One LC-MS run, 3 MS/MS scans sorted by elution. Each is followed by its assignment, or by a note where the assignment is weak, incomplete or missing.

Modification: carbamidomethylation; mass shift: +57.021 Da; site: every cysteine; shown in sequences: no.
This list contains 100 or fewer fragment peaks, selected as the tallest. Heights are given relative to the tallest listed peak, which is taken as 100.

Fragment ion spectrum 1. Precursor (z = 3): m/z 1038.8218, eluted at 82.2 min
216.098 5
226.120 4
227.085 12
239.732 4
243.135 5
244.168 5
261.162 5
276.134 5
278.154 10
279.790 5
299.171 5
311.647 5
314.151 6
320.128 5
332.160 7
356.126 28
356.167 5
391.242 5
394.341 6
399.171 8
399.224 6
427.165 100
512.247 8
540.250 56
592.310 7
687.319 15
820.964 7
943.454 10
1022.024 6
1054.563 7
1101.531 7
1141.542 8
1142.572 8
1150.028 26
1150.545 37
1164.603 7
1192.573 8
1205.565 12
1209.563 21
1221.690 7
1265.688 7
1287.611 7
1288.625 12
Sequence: none found

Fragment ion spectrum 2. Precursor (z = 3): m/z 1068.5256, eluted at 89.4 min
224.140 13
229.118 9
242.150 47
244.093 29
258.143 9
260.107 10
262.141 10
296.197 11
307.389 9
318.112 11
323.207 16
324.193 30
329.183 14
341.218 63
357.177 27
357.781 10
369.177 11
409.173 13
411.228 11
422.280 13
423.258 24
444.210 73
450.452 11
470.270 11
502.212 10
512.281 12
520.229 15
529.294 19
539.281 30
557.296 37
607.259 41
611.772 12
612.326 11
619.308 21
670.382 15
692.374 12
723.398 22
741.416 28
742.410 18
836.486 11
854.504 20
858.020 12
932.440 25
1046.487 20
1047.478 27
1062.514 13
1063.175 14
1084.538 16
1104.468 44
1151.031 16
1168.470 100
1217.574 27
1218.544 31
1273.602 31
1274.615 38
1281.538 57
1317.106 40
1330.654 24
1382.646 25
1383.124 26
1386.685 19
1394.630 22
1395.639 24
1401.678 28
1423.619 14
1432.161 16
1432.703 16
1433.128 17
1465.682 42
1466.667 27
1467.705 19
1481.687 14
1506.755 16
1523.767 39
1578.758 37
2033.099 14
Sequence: none found

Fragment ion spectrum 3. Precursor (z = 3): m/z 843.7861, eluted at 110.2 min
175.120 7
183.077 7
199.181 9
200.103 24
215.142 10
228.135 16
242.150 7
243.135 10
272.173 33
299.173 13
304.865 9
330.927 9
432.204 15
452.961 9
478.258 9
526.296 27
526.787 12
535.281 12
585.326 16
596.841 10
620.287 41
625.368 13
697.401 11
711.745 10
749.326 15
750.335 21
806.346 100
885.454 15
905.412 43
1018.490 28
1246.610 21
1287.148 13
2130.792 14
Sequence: unassigned
Part of the spectrum fits: AQVQVVAGTNTVLEVLVGESTCPR (3+), giving 175.120 = y1, 200.103 = b2, 272.173 = y2, 299.173 = b3, 432.204 = y3, 526.296 = b5, 625.368 = b6, 749.326 = y6, 806.346 = y7, 905.412 = y8, 1246.610 = y11

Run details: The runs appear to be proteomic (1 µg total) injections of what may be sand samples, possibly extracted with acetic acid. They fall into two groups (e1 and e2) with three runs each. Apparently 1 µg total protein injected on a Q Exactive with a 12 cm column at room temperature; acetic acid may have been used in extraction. Protein cleavage by trypsin. Fragmentation: HCD.